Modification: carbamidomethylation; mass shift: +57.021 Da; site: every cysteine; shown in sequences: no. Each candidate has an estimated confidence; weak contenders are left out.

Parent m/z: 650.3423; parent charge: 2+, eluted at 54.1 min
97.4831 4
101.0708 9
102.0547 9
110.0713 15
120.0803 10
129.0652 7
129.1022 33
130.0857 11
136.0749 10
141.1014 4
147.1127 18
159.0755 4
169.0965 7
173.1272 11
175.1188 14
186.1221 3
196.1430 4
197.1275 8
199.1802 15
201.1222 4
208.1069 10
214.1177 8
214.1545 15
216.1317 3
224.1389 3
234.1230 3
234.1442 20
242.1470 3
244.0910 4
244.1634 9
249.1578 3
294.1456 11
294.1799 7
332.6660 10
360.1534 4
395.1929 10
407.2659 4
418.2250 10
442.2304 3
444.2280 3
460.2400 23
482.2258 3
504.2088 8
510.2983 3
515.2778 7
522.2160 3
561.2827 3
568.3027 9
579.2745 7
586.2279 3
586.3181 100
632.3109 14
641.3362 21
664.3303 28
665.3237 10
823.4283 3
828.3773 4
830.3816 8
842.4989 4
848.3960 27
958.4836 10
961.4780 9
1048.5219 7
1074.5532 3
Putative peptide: QPLIGTETPESK (confidence 0.99)
Modifications: none
Molecular formula: C56H94N14O21
Theoretical neutral mass: 1298.6718 Da
Explained intensity: 49%
Cleavages seen: 8 of 11
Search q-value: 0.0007
Source protein: Battenin (Cln3, Q61124)
Protein positions: 251-262
Neutral mass: 1298.670 Da
Residues the ladder does not order: G5-E7, P9-E10
Peak assignments: 101.0708 is a1+ | 102.0547 is E immonium | 129.1022 is y1-H2O+ | 130.0857 is y1-NH3+ | 147.1127 is y1+ | 159.0755 is int(GT) | 208.1069 is b2-H2O+ | 216.1317 is y2-H2O+ | 234.1442 is y2+ | 442.2304 is y4-H2O+ | 460.2400 is y4+ | 561.2827 is y5+ | 586.3181 is y11++ | 641.3362 is precursor-H2O++ | 823.4283 is b8-NH3+ | 830.3816 is y8-H2O+ | 848.3960 is y8+ | 961.4780 is y9+ | 1048.5219 is b10-H2O+ | 1074.5532 is y10+

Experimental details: Organism: Mus musculus. Anti-Anks3 immunoprecipitation with Protein G magnetic beads; SDS-PAGE, 75 kDa band excised, in-gel reduction, alkylation and trypsin digestion; nanoACQUITY C18 nanoLC, Orbitrap HCD MS/MS, label-free quantitation, triplicate injections. Sample details: strain: Pkd1 flox/flox; Pax8rtTA; TetOCre; material: primary kidney cell culture; extract: anti-Anks3 immunoprecipitate, 75 kDa gel band. Digestion protease: trypsin. The data come from Q Exactive Plus.